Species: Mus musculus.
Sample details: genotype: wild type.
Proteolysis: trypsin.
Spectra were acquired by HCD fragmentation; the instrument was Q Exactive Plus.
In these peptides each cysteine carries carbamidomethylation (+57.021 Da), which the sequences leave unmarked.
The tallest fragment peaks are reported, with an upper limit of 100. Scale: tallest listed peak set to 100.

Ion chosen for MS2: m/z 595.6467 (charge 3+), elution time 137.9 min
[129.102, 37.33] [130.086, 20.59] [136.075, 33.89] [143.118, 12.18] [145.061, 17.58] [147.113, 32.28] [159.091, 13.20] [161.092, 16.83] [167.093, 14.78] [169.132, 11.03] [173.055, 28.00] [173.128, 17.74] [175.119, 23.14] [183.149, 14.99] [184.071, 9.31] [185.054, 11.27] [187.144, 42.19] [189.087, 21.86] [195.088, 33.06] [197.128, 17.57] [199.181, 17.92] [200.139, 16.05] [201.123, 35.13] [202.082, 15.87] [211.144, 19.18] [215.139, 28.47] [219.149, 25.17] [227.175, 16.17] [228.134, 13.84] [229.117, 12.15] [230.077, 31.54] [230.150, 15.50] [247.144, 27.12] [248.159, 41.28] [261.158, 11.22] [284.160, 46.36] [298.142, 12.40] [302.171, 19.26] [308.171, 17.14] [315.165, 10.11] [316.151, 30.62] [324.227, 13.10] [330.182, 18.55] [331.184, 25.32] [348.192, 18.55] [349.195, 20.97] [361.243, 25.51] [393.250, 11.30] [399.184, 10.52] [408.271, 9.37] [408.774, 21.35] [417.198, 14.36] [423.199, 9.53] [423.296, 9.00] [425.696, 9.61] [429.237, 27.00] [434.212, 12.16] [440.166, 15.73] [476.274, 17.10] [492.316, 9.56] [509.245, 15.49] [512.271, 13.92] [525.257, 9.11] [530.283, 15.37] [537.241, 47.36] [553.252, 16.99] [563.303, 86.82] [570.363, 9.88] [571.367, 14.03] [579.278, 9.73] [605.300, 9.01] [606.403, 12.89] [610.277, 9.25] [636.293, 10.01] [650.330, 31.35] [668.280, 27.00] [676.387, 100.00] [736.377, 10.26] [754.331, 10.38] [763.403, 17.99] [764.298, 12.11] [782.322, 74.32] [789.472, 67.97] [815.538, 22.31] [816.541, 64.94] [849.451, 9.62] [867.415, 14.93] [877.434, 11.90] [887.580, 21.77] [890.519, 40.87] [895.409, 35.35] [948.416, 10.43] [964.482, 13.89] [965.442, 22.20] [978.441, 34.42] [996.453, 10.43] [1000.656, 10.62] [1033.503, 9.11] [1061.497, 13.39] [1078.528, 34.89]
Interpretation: N[Deamidated]GGLGHMNITLLSDITK
Reliability: confident
Modifications: deamidation on N1
Molecular formula: C76H129N21O26S
Mass error: +2.5 ppm
Matched intensity: 45%
Bonds covered: 13 of 16
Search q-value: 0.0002
Neutral mass: 1783.918 Da
Fragment ions: 147.113 [y1], 248.159 [y2], 361.243 [y3], 476.274 [y4], 563.303 [y5], 676.387 [y6], 789.472 [y7], 890.519 [y8], 173.055 [b2], 230.077 [b3], 537.241 [b6], 668.280 [b7], 782.322 [b8], 895.409 [b9], 996.453 [b10], 129.102 [y1-H2O], 130.086 [y1-NH3], 230.150 [y2-H2O], 330.182 [y6-NH3++], 978.441 [b10-H2O], 145.061 [a2], 202.082 [a3], 509.245 [a6], 754.331 [a8], 867.415 [a9], 228.134 [int(GGL)], 298.142 [int(LSD-H2O)], 308.171 [int(LGH)], 316.151 [int(LSD)], 417.198 [int(SDIT)], 429.237 [int(LLSD)]